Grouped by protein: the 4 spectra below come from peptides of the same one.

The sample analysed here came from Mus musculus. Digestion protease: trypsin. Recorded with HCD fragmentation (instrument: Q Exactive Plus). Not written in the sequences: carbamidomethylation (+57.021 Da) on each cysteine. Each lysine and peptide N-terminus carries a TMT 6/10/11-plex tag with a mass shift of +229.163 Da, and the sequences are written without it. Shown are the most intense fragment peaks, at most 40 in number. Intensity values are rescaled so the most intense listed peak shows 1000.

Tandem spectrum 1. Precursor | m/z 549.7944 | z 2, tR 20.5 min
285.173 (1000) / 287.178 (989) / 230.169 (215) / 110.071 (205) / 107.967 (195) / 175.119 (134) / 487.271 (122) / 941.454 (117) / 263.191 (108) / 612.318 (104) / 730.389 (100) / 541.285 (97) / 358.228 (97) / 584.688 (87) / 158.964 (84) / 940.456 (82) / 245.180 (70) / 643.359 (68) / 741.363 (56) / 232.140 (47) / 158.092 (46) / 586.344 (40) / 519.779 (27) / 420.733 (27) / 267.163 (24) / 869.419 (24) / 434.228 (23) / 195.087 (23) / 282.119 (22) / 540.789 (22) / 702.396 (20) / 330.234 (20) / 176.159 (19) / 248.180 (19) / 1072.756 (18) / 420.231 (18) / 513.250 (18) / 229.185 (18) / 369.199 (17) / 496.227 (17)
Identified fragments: 230.169: whole tag, 110.071: imm. H, 175.119: y1, 487.271: b2, 612.318: y6, 730.389: b5, 541.285: parent-NH3++, 358.228: b1, 643.359: b4, 741.363: y7, 232.140: y2, 158.092: y1-NH3, 586.344: b3, 434.228: b6++, 282.119: GSH internal, 540.789: parent-H2O++, 702.396: a5, 330.234: a1, 513.250: y5, 369.199: y3, 496.227: y5-NH3
Candidates:
* QEVGSHGR | confident, 99%

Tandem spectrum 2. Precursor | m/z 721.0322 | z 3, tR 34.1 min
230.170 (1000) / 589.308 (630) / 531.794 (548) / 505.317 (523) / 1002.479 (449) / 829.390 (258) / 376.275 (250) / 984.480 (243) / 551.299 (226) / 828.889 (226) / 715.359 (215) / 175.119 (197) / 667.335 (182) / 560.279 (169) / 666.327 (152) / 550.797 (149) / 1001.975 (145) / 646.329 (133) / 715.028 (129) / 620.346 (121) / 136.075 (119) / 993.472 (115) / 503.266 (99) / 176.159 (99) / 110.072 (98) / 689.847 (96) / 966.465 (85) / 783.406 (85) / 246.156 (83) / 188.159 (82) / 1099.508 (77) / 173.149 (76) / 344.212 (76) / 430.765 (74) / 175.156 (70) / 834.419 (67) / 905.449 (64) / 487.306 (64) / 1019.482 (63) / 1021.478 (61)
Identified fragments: 230.170: whole tag, 589.308: b7++, 531.794: b6++, 505.317: y2, 829.390: b11++ isotope, 376.275: y1, 984.480: y6, 828.889: b11++, 715.359: parent-NH3+++, 646.329: b8++, 715.028: parent-H2O+++, 620.346: y3, 136.075: imm. Y, 503.266: b3, 689.847: b9++, 966.465: y6-H2O, 783.406: y4, 1099.508: y7, 430.765: b4++, 487.306: y2-H2O
Candidates:
* GSEKSDDNSYDEK | confident, 99%

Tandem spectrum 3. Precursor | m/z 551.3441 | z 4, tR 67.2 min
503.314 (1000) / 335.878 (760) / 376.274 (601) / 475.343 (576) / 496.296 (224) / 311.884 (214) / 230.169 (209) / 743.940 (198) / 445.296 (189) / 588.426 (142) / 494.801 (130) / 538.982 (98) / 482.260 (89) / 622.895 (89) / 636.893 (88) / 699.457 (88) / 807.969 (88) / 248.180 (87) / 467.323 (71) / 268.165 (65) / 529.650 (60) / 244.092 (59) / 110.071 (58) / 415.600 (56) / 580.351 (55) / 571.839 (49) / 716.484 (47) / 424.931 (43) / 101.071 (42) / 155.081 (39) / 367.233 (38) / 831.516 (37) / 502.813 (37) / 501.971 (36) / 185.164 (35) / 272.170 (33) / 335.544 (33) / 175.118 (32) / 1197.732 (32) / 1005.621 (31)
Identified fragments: 503.314: b4++, 335.878: b4+++, 376.274: y1, 475.343: y2, 496.296: b9+++, 230.169: whole tag, 743.940: b9++, 588.426: y3, 494.801: b4-NH3++, 538.982: b10+++, 482.260: PGLVD internal, 636.893: b7++, 699.457: y4-NH3, 807.969: b10++, 268.165: PGL internal, 244.092: DQ internal, 580.351: b6++, 571.839: b6-NH3++, 716.484: y4, 424.931: b7+++, 101.071: imm. Q, 155.081: PG internal, 367.233: PGLV internal, 831.516: y5, 1197.732: y9, 1005.621: b4
Candidates:
* RFKDPGLVDQLVK | confident, 99%

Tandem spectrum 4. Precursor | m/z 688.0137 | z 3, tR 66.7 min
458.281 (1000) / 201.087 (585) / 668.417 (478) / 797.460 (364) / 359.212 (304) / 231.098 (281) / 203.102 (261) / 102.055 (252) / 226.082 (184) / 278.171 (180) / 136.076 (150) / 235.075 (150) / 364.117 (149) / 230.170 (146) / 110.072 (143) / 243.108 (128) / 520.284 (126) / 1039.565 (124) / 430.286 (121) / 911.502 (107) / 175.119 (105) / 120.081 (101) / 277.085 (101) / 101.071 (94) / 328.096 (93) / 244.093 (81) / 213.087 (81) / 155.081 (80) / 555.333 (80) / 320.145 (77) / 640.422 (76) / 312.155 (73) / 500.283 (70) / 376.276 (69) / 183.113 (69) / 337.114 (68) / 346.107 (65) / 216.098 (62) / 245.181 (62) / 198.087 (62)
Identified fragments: 458.281: b2, 201.087: y2-H2O, 668.417: b4, 797.460: b5, 359.212: b1, 231.098: TE internal, 203.102: TE-CO internal, 102.055: imm. E, 226.082: EN-H2O internal, 235.075: SM[Oxidation] internal, 364.117: SM[Oxidation]E internal, 230.170: whole tag, 243.108: NQ internal, 1039.565: b7, 430.286: a2, 911.502: b6, 277.085: M[Oxidation]E internal, 101.071: imm. Q, 244.093: EN internal, 213.087: TE-H2O internal, 555.333: b3, 320.145: y3, 640.422: a4, 346.107: SM[Oxidation]E-H2O internal, 216.098: QS internal, 198.087: QS-H2O internal
Candidates:
* EVPLENQLQSM[Oxidation]EVTEA | probable, 90%

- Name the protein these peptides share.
  Serine--tRNA ligase, cytoplasmic (Sars1, P26638).

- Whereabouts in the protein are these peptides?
  RFKDPGLVDQLVK (26-38), GSEKSDDNSYDEK (254-266), QEVGSHGR (303-310), EVPLENQLQSMEVTEA (497-512).

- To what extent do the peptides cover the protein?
  50 of 512 residues covered (10%).